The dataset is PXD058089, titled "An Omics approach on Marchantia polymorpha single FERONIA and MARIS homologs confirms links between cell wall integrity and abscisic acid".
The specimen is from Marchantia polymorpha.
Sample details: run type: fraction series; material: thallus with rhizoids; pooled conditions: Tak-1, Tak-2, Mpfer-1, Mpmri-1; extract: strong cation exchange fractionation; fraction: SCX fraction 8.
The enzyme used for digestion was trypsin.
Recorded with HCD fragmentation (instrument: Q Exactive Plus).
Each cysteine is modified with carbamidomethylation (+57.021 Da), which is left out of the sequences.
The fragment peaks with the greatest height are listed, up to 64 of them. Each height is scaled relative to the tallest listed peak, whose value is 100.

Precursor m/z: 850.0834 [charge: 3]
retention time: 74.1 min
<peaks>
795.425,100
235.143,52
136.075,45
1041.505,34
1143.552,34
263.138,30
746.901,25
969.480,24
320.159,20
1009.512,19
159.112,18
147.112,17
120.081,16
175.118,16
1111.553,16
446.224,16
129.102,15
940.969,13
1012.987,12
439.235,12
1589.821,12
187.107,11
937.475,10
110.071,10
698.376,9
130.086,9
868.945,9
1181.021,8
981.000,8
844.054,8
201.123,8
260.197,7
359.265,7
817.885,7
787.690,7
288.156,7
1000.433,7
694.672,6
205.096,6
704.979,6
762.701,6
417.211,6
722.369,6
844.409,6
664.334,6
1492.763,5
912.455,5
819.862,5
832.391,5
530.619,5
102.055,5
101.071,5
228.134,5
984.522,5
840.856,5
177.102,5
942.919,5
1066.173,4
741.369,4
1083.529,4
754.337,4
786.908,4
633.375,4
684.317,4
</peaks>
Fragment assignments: 147.112 -> y_1, 260.197 -> y_2, 359.265 -> y_3, 984.522 -> y_10, 698.376 -> y_14++, 746.901 -> y_15++, 795.425 -> y_16++, 868.945 -> y_17++, 912.455 -> y_18++, 940.969 -> y_19++, 969.480 -> y_20++, 1012.987 -> y_21++, 1041.505 -> y_22++, 1143.552 -> y_24++, 762.701 -> y_24+++, 263.138 -> b_2, 320.159 -> b_3, 129.102 -> y_1-H2O, 130.086 -> y_1-NH3, 786.908 -> y_16-NH3++, 937.475 -> y_20-CH4SO++, 981.000 -> y_21-CH4SO++, 1009.512 -> y_22-CH4SO++, 1111.553 -> y_24-CH4SO++, 235.143 -> a_2, 844.409 -> prec-NH3+++, 177.102 -> internal GF-CO, 205.096 -> internal GF, 120.081 -> imm(F), 136.075 -> imm(Y)
Interpretation: YVGFGSGGSM(ox)PPPASRPPAMGGDVLK
Conf.: confident, 99%
Modified residues: oxidation on M10 | Molecular formula: C112H174N30O34S2 | Backbone bonds with an ion: 15 of 25 | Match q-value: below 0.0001 | Neutral mass: 2547.228 Da